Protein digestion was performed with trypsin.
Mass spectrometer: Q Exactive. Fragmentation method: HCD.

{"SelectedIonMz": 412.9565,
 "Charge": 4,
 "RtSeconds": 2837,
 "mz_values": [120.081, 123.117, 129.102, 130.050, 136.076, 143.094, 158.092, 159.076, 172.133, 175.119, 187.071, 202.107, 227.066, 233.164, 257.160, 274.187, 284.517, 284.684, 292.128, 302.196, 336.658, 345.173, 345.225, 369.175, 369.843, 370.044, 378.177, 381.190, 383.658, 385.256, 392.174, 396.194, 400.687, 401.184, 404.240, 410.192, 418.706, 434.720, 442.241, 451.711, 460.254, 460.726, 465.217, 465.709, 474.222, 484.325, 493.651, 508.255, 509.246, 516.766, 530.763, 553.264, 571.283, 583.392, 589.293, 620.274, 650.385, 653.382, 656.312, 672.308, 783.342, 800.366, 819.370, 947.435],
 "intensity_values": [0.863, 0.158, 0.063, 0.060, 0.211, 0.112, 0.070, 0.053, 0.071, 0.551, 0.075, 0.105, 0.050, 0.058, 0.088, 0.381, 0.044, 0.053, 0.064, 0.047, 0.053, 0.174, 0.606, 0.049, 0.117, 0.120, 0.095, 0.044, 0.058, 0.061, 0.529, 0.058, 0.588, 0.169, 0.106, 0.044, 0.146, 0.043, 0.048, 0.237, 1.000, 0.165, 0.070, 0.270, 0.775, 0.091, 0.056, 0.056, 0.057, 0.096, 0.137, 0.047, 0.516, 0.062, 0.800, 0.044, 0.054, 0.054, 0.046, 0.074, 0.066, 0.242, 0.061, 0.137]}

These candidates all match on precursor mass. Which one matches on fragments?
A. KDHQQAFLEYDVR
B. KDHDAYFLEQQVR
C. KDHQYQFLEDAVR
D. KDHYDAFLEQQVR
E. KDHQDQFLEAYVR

Choose C, KDHQYQFLEDAVR. Totals of matched b and y ions: 4 for A, 4 for B, 14 for C, 4 for D and 4 for E.

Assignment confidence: almost certain, 99%
Labelled peaks:
imm(F): 120.081
imm(Y): 136.076
y1-NH3+: 158.092
int(DA-CO): 159.076
y1+: 175.119
int(DA): 187.071
y2-NH3+: 257.160
y2+: 274.187
int(QY): 292.128
b5++: 336.658
y3+: 345.225
b3+: 381.190
b6-NH3++: 392.174
b6++: 400.687
y4-H2O+: 442.241
y4+: 460.254
b7-H2O++: 465.217
b7-NH3++: 465.709
b7++: 474.222
b4+: 509.246
b8++: 530.763
y5-H2O+: 571.283
y5+: 589.293
b5+: 672.308
b6-NH3+: 783.342
b6+: 800.366
b7+: 947.435